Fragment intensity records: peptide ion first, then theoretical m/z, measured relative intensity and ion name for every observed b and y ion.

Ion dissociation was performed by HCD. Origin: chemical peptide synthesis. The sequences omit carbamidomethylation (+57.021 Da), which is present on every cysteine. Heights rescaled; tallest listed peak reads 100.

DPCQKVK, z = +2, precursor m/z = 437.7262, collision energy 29
147.113 28 y1
213.087 4 b2
246.181 4 y2
331.686 9 y5 2+
380.213 100 y6 2+
502.335 4 y4
662.365 20 y5
759.418 4 y6

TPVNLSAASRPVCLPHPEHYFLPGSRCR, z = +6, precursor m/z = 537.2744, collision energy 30
175.119 7 y1
199.108 43 b2
244.791 3 y6 3+
246.129 2 y3 2+
289.645 2 y4 2+
298.176 20 b3
318.156 3 y5 2+
366.682 100 y6 2+
385.862 23 y9 3+
412.219 33 b4
423.224 64 y7 2+
431.549 11 y10 3+
496.758 88 y8 2+
499.275 6 b10 2+
506.914 62 y12 3+
525.303 31 b5
552.600 15 y13 3+
567.635 4 b16 3+
578.283 60 y4
578.290 60 y9 2+
584.951 33 y14 3+
597.336 8 b12 2+
612.335 9 b6
622.646 4 y15 3+
643.000 11 b18 3+
646.819 13 y10 2+
677.351 23 b13 2+
683.372 9 b7
688.686 31 b19 3+
732.357 15 y6
743.041 5 b20 3+
759.867 58 y12 2+
898.776 6 y23 3+

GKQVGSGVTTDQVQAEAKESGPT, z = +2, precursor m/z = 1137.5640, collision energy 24
186.124 10 b2
217.118 11 y2
274.140 5 y3
314.182 11 b3
413.251 42 b4
470.272 11 b5
490.214 11 y5
557.304 15 b6
614.326 7 b7
618.309 31 y6
689.346 50 y7
713.394 43 b8
814.442 19 b9
818.389 29 y8
828.913 9 b17 2+
889.426 35 y9
892.961 15 b18 2+
915.489 16 b10
957.482 100 b19 2+
980.977 9 y20 2+
1000.998 80 b20 2+
1017.485 37 y10
1029.509 92 b21 2+
1030.516 61 b11
1045.006 41 y21 2+
1078.035 21 b22 2+
1109.053 8 y22 2+
1116.553 23 y11
1158.575 21 b12
1244.612 49 y12
1257.643 40 b13
1359.639 18 y13
1385.702 26 b14
1456.739 19 b15
1460.686 15 y14
1561.734 39 y15
1585.782 31 b16
1656.819 12 b17
1717.824 14 y17
1804.856 8 y18
1861.877 31 y19

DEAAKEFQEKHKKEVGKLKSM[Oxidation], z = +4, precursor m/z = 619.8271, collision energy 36
166.053 17 y1
245.077 100 b2
253.085 19 y2
303.169 2 y8 3+
311.683 5 y5 2+
316.114 41 b3
340.194 12 y6 2+
381.180 11 y3
387.151 9 b4
389.728 20 y7 2+
434.252 18 y11 3+
454.250 5 y8 2+
476.950 10 y12 3+
481.241 1 b12 3+
494.264 19 y4
515.246 2 b5
518.297 10 y9 2+
519.964 3 y13 3+
523.939 7 b13 3+
562.650 1 y14 3+
566.953 8 b14 3+
582.344 14 y10 2+
599.976 19 b15 3+
611.673 15 y15 3+
618.983 4 b16 3+
622.359 7 y5
644.289 6 b6
650.874 26 y11 2+
654.687 19 y16 3+
661.681 9 b17 3+
679.381 21 y6
697.386 28 y17 3+
699.376 2 b18 3+
714.921 5 y12 2+
721.065 32 y18 3+
742.074 4 b19 3+
744.744 53 y19 3+
771.085 3 b20 3+
778.449 7 y7
779.443 8 y13 2+
785.405 3 b13 2+
787.758 1 y20 3+
843.472 3 y14 2+
849.926 5 b14 2+
899.460 3 b15 2+
907.492 4 y8
917.006 5 y15 2+
919.416 1 b8
927.971 1 b16 2+
981.527 5 y16 2+
1035.587 3 y9
1048.458 2 b9
1176.553 1 b10

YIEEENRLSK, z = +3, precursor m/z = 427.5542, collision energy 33
147.113 50 y1
234.145 50 y2
252.169 1 y4 2+
277.155 18 b2
309.190 19 y5 2+
347.229 11 y3
373.711 17 y6 2+
406.197 1 b3
438.233 36 y7 2+
467.717 1 b7 2+
502.754 100 y8 2+
503.330 12 y4
559.296 44 y9 2+
617.373 45 y5
746.416 67 y6
875.458 63 y7
1004.501 30 y8

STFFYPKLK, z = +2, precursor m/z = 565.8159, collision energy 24
147.113 9 y1
189.087 33 b2
260.197 4 y2
324.708 1 y5 2+
336.155 16 b3
388.292 2 y3
398.242 2 y6 2+
471.776 100 y7 2+
483.224 12 b4
485.345 45 y4
522.300 16 y8 2+
646.287 4 b5
648.408 53 y5
743.340 1 b6
795.476 69 y6
871.435 1 b7
942.545 54 y7
984.519 7 b8
1043.592 1 y8

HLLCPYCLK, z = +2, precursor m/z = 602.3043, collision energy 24
147.113 78 y1
251.150 93 b2
260.197 7 y2
364.234 11 b3
524.265 15 b4
529.252 8 b8 2+
533.775 8 y8 2+
680.344 22 y5
840.374 31 y6
944.412 9 b7
953.458 100 y7
1057.496 27 b8
1066.542 30 y8